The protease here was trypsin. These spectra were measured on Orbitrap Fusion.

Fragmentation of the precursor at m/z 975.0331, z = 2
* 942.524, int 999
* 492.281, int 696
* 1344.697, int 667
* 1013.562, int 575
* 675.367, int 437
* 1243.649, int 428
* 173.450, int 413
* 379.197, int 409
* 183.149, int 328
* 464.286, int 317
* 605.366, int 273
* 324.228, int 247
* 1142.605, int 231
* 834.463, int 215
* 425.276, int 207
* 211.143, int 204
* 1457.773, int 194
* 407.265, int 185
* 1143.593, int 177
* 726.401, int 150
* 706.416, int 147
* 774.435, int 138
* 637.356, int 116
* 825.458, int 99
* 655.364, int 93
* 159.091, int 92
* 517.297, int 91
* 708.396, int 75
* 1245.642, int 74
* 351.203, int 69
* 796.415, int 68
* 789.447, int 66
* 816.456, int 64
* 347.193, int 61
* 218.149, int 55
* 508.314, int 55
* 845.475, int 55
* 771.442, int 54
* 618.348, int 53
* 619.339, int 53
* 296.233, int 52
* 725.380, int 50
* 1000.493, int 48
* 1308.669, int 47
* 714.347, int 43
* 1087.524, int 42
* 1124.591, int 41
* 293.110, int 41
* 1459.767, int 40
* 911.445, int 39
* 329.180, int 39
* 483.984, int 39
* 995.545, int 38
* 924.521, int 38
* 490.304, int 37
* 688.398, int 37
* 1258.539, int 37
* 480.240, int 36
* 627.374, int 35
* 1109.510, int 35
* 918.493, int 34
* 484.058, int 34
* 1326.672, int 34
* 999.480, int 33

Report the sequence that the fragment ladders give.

Precursor at m/z 975.0331 and 2+, hence neutral mass 1948.052 Da.

y ladder, starting at 19.018 for water plus a proton, read from the C-terminus:
y2 218.149: +199.131 = a gap that may be A + K (this step gives no order)
y3 347.193: +129.044 = E
y5 517.297: +170.104 = a gap that may be A + V, or G + L/I (this step gives no order)
y6 618.348: +101.051 = T
y7 675.367: +57.019 = G
y8 774.435: +99.068 = V
y9 845.475: +71.040 = A
y10 942.524: +97.049 = P
y11 1013.562: +71.038 = A
y12 1142.605: +129.043 = E
y13 1243.649: +101.044 = T
y14 1344.697: +101.048 = T
y15 1457.773: +113.076 = L/I
Intact peptide (MH+) less the final y ion: 491.29 = an unresolved gap

From a start of one proton (1.007), the b ions read from the N-terminal end:
b? 379.197: +378.190 = an unresolved gap
b? 492.281: +113.084 = L/I
b? 605.366: +113.085 = L/I
b? 706.416: +101.050 = T

That gives (378.190 Da)LLTTEAPAVGT(170.104 Da)E(199.131 Da); these steps do not settle the rest. L is written for L/I.

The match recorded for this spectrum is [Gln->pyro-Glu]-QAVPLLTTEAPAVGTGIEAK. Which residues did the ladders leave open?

Gap 378.190 -> [Gln->pyro-Glu]-QAVP (378.190)
Gap 170.104 -> GI (170.106)
Gap 199.131 -> AK (199.132)
Its calculated mass is 1948.052 Da, and the precursor gives 1948.052.

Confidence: 99%
Peak annotations:
942.524,y10
492.281,b5
1344.697,y14
1013.562,y11
675.367,y7
1243.649,y13
379.197,b4
183.149,internal PL-CO
464.286,a5
605.366,b6
324.228,internal PLL
1142.605,y12
834.463,y17(2+)
425.276,internal PLLT
211.143,internal PL
1457.773,y15
706.416,b7
774.435,y8
825.458,y17-H2O(2+)
655.364,internal PLLTTE
517.297,y5
351.203,a4
789.447,b8-H2O
347.193,y3
218.149,y2
845.475,y9
618.348,y6
1124.591,y12-H2O
329.180,y3-H2O
995.545,y11-H2O
924.521,y10-H2O
688.398,b7-H2O
918.493,b9-H2O